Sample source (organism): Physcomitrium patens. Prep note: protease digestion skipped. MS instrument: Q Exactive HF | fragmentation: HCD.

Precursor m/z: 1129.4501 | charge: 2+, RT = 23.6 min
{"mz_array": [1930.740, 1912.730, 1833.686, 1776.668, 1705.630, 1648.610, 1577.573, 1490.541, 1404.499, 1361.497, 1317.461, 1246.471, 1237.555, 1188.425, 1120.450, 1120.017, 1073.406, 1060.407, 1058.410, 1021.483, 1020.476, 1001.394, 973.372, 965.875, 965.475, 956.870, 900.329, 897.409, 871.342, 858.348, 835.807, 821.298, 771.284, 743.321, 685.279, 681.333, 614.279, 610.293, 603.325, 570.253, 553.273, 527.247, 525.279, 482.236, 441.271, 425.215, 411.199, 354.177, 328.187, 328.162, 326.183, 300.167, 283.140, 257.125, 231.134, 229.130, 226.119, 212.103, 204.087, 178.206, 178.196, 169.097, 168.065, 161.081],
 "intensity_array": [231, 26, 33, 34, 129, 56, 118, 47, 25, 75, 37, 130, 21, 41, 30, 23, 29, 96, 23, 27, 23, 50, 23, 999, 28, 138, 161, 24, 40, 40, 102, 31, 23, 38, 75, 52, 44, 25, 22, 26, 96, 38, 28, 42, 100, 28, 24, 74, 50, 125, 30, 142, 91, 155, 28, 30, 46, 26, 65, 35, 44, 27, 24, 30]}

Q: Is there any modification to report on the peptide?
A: No, none.

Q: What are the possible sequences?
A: AAGGAPGAGASEDGESDDESHEEL
Confidence: 99%

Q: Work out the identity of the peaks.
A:
y4	527.247
y5	614.279
y6	743.321
y7	858.348
y8	973.372
y9	1060.407
y11	1246.471
y12	1361.497
y13	1490.541
y14	1577.573
y15	1648.610
y16	1705.630
y17	1776.668
y18	1833.686
y19	1930.740
y19^2	965.875
y20^2	1001.394
y22^2	1058.410
b4	257.125
b5	328.162
b6	425.215
b7	482.236
b8	553.273
b9	610.293
b10	681.333
b12	897.409
y19-18	1912.730
y19-18^2	956.870
a4	229.130
a5	300.167
a8	525.279
precursor-18^2	1120.450
int. AP	169.097
int. GAP	226.119
int. GGAP	283.140
int. PGAGA	354.177